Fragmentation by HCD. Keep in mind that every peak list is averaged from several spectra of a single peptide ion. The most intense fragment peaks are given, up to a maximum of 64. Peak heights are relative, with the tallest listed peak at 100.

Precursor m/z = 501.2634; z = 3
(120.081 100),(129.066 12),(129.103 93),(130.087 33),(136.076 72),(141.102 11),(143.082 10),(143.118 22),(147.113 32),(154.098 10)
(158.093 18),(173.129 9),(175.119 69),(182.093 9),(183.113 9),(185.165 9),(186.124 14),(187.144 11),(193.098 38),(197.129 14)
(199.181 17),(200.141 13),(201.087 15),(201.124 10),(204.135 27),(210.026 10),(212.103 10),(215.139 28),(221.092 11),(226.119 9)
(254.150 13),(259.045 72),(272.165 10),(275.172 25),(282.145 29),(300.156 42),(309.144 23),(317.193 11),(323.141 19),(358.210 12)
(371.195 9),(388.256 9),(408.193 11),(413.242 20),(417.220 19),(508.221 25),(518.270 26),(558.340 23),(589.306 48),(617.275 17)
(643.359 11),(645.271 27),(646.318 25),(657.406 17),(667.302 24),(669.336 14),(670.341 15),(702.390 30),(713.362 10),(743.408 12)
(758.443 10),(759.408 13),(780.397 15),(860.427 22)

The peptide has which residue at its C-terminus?
K (lysine).

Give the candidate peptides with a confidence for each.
{"[+27.9949]-GVHEGHVAAEVIAGK": "confident, 99%"}

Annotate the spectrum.
129.10 (y1-H2O); 130.09 (y1-NH3); 147.11 (y1); 645.27 (b6); 204.14 (y2); 508.22 (b5); 275.17 (y3); 323.14 (b6++); 617.28 (a6); 186.12 (y2-H2O); 669.34 (b14-H2O++); 408.19 (b8++); 758.44 (y8); 388.26 (y4)

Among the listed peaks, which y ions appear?
y1, y2, y3, y4 and y8.

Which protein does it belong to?
Dihydrolipoyl dehydrogenase (lpdA, P0A9P0), residues 324 to 338.

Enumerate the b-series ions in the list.
b5, b6 and b8.